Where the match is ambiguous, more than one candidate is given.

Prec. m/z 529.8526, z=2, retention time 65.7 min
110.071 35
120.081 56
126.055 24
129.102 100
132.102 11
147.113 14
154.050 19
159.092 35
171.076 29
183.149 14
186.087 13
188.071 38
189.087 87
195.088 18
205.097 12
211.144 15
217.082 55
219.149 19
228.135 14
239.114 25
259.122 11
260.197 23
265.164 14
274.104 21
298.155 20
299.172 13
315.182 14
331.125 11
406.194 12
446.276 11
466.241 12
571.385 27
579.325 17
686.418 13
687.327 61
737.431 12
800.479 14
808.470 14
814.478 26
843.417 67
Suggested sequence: KVLFPLLTK (prob. 0.55)
Annotated peaks: imm F at 120.081, y1-H2O+ at 129.102, y1+ at 147.113, b2-NH3+ at 211.144, y5+ at 571.385

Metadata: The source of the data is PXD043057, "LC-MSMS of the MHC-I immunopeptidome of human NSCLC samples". Organism(s): Homo sapiens. Sample conditions: material: lung tumor tissue; clinical group: non-small cell lung carcinoma; extract: MHC class I immunoprecipitation (W6/32), eluted peptides. The experiment did not involve protease digestion of the sample. Mass spectrometer used: orbitrap.